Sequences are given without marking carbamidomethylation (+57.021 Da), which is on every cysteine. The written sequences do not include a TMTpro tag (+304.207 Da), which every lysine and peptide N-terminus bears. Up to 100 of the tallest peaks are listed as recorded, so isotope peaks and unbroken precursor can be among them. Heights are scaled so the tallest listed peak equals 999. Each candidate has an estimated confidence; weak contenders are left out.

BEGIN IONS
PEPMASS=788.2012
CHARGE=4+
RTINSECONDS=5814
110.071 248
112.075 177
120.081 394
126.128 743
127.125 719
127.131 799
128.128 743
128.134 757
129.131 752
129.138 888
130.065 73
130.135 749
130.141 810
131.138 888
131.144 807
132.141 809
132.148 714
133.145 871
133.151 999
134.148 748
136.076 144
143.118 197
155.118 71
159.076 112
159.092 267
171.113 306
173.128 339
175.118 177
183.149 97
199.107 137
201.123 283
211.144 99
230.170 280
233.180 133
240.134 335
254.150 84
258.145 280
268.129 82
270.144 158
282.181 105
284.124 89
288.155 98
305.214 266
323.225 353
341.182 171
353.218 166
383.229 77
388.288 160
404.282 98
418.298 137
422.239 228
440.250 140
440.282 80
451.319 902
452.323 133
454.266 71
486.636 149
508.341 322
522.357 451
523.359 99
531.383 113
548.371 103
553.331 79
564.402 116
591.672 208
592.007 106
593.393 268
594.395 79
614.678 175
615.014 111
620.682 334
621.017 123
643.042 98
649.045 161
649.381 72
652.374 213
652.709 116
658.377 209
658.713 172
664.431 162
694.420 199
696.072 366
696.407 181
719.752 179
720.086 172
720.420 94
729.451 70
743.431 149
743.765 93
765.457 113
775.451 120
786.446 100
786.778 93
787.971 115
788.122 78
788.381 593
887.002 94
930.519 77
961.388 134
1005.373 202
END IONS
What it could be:
1) VLEELHKAEDSLLAAEEAAAK	confident
Mods: only the fixed ones
Monoisotopic mass: 3148.7801 Da
Precursor error: -1.4 ppm
Intensity explained: 67%
Backbone bonds with an ion: 15 of 20
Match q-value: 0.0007
Protein's organism: Homo sapiens
Marked peaks:
tag reporter	133.151
y1	451.319
tag reporter	131.138
tag reporter	129.138
tag reporter	133.145
tag reporter	130.141
tag reporter	132.141
tag reporter	131.144
tag reporter	127.131
tag reporter	128.134
tag reporter	129.131
tag reporter	130.135
tag reporter	134.148
tag reporter	126.128
tag reporter	128.128
tag reporter	127.125
tag reporter	132.148
y2	522.357
b13³⁺	696.072
b11³⁺	620.682
y3	593.393
tag ion	305.214
imm(H)	110.071
b12³⁺	658.377
b10³⁺	591.672
b13³⁺ iso1	696.407
b14³⁺	719.752
b14³⁺ iso1	720.086
b12³⁺ iso1	658.713
y4	664.431
b7³⁺	486.636
b15³⁺	743.431
y1 iso1	452.323
b11³⁺ iso1	621.017
b4	775.451
b10³⁺ iso1	592.007
b16³⁺	786.446
y2 iso1	523.359
b1	404.282
b10²⁺	887.002
b14³⁺ iso2	720.420
b15³⁺ iso1	743.765
b16³⁺ iso1	786.778
b9³⁺	553.331
y3 iso1	594.395
b11²⁺	930.519
b7²⁺	729.451

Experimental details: Sample species: Homo sapiens. enzyme=trypsin. How were the spectra acquired? On Orbitrap Exploris 480, using HCD.